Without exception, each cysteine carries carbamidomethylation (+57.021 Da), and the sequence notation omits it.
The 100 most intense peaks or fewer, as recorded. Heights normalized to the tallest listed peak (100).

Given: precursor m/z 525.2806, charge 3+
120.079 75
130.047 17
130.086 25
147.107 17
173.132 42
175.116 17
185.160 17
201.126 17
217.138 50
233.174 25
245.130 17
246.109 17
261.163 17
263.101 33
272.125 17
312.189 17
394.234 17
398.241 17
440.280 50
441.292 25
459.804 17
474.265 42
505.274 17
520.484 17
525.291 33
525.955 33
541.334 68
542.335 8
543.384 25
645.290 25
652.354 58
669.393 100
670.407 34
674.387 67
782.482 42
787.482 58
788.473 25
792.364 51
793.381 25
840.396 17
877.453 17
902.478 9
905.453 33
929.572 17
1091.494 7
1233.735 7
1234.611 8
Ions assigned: 440.28 y(4), 541.33 y(5), 669.39 y(6), 782.48 y(7), 245.13 b(2), 645.29 b(6), 792.36 b(7), 905.45 b(8), 130.09 y(1)-NH3, 652.35 y(6)-NH3, 217.14 a(2), 877.45 a(8), 272.13 internal DGV, 120.08 imm F, 542.34 y(5) 13C
Candidate: MIDGVEFIQTPPVK
Reliability: fairly confident
Modified residues: none | Calculated mass: 1572.8222 Da | Bond coverage: 6 of 13 | Measured neutral mass: 1572.820 Da | Order taken from the database: M1-I2, D3-E6, P11-K14

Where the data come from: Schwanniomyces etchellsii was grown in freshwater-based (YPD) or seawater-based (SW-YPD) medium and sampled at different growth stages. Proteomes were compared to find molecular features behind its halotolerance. Conditions of this sample: organism: Schwanniomyces etchellsii; strain: CECT 11406; material: yeast cells. Digestion of the proteins employed trypsin. Measured on TripleTOF 6600+.